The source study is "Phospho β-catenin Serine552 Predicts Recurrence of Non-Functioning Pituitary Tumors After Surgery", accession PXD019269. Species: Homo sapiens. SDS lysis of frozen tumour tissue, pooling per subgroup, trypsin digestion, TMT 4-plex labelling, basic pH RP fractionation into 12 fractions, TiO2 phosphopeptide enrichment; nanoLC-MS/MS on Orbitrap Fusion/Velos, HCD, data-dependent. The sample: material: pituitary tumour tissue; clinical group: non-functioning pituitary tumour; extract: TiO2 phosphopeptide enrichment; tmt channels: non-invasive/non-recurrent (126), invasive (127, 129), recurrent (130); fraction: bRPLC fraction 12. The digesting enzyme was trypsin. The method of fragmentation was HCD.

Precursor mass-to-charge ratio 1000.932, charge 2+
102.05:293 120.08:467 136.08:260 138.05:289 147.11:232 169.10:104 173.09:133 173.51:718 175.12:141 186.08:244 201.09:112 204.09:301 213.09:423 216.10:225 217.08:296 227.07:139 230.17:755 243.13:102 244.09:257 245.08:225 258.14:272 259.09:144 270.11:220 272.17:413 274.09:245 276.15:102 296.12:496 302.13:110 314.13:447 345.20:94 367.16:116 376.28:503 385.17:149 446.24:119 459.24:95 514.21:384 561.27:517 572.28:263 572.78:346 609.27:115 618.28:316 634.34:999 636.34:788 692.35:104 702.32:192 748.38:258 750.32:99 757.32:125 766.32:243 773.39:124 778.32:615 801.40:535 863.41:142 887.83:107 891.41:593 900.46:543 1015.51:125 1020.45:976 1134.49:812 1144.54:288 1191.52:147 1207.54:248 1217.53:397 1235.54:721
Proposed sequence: (tmt)-TDDGC(cam)LENTPDTAEFS
Confidence: 85%
Other candidates: -
Chemical formula: C79[13C]4H126N19[15N]O35S
Theoretical neutral mass: 1999.8520 Da
Bonds covered: 7 of 15
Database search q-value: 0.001
Protein: Isoform 2 of Neuroendocrine protein 7B2 (SCG5, P05408-2)
Protein's organism: Homo sapiens
Observed mass: 1999.849 Da
Identified fragments: immonium E 102.05; immonium F 120.08; tag ion 230.17; int. TPD-H2O 296.12; int. TAE 302.13; int. TPD 314.13; int. PDTA 385.17; b2 446.24; int. PDTAE 514.21; b3 561.27; a5 750.32; y7 766.32; b5 778.32; a6 863.41; b6 891.41; b7 1020.45; b8 1134.49; a9 1207.54; b9-H2O 1217.53; b9 1235.54